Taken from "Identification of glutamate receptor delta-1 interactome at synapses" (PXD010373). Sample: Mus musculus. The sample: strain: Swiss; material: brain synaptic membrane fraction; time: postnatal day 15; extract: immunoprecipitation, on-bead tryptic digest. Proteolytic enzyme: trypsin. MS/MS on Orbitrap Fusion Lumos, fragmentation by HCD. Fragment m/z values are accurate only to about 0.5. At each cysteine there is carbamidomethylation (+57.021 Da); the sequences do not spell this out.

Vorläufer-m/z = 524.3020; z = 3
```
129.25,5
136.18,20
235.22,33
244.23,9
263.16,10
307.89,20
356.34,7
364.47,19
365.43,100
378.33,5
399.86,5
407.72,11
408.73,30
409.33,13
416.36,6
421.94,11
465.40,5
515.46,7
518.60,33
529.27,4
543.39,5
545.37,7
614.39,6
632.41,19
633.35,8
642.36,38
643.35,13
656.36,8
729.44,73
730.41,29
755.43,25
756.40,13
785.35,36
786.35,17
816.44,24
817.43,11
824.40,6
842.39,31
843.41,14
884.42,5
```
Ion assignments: 416.36 (y3); 545.37 (y4); 632.41 (y5); 729.44 (y6); 365.43 (y6++); 816.44 (y7); 408.73 (y7++); 465.40 (y8++); 529.27 (b5); 642.36 (b6); 755.43 (b7); 378.33 (b7++); 842.39 (b8); 421.94 (b8++); 399.86 (y7-H2O++); 824.40 (b8-H2O); 518.60 (parent-H2O+++); 633.35 (y5 M+1); 643.35 (b6 M+1); 730.41 (y6 M+1); 756.40 (b7 M+1); 817.43 (y7 M+1); 843.41 (b8 M+1)
Peptide candidates: {"VSREGILSPSELRK": "99%"}
Elemental formula: C67H119N21O22 | Calculated monoisotopic mass: 1569.8839 Da | Bonds covered: 7 of 13 | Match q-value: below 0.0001 | From protein: Rho guanine nucleotide exchange factor 12 (Arhgef12, Q8R4H2) | Residues: 817-830 | Species: Mus musculus